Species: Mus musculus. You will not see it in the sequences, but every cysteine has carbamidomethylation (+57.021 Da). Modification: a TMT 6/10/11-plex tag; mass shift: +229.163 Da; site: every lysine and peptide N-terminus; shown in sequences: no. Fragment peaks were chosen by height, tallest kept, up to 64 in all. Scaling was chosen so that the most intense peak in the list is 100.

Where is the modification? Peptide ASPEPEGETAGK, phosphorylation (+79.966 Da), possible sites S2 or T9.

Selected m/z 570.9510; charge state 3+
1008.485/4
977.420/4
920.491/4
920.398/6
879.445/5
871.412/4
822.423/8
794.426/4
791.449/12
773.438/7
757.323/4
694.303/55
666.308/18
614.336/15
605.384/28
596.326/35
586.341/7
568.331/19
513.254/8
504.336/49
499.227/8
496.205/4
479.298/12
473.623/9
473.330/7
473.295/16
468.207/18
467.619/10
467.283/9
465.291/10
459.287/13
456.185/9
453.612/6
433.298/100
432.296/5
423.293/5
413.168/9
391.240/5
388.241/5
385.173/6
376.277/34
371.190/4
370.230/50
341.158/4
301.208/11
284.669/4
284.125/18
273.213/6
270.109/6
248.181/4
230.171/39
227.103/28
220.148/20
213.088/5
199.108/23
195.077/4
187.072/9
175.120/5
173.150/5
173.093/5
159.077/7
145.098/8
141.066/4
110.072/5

Fits S2, not T9: b2 at 468.207, y4 at 605.384 and b4 at 694.303. The site of modification is S2; the peptide is AS[Phospho]PEPEGETAGK.

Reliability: confident, 99%
Peak annotations: 376.28: y1, 433.30: y2, 504.34: y3, 605.38: y4, 791.45: y6, 920.49: y7, 301.21: b1, 468.21: b2, 694.30: b4, 920.40: b6, 977.42: b7, 773.44: y6-H2O, 370.23: b2-H3PO4, 467.28: b3-H3PO4, 596.33: b4-H3PO4, 822.42: b6-H3PO4, 879.45: b7-H3PO4, 1008.49: b8-H3PO4, 273.21: a1, 666.31: a4, 145.10: internal-TA-CO, 159.08: internal-EG-CO, 173.09: internal-TA, 187.07: internal-EG, 199.11: internal-PE-CO, 227.10: internal-PE, 284.13: internal-PEG, 413.17: internal-EPEG, 230.17: whole tag